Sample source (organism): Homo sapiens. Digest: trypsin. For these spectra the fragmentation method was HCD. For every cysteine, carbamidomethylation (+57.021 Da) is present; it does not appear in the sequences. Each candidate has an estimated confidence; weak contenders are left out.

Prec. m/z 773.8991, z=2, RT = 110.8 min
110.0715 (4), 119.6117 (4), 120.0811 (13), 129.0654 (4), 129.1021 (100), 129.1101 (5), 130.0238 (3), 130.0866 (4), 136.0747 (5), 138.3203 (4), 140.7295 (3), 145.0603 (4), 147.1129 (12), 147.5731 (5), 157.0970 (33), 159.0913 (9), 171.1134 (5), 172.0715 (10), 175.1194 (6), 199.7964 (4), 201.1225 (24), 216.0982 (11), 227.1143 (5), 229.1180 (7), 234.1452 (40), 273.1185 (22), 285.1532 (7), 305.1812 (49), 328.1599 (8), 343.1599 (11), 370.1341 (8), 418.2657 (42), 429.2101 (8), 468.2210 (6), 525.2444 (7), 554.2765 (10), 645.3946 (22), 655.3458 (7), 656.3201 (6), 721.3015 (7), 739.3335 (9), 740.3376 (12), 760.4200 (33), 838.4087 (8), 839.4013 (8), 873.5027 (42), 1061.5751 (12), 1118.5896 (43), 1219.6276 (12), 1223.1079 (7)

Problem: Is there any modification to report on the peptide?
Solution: Yes - carbamylation on the N-terminus.

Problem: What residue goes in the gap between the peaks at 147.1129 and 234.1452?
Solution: Taking the difference yields 87.0323, in agreement with serine (S), residue mass 87.0320.

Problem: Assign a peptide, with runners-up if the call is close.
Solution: [+43.0058]-IGNTGGMLDNILASK
Confidence in the match: secure

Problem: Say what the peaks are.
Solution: 147.1129 (y(1)); 234.1452 (y(2)); 305.1812 (y(3)); 418.2657 (y(4)); 645.3946 (y(6)); 760.4200 (y(7)); 873.5027 (y(8)); 1061.5751 (y(10)); 1118.5896 (y(11)); 1219.6276 (y(12)); 157.0970 (b(1)); 328.1599 (b(3)); 429.2101 (b(4)); 130.0866 (y(1)-NH3); 468.2210 (b(5)-H2O); 525.2444 (b(6)-H2O); 129.1021 (a(1)); 172.0715 (GN internal); 201.1225 (LD-CO internal); 216.0982 (NT internal); 229.1180 (LD internal); 273.1185 (GNT internal); 343.1599 (LDN internal)

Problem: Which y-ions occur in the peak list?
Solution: y1, y2, y3, y4, y6, y7, y8, y10, y11 and y12.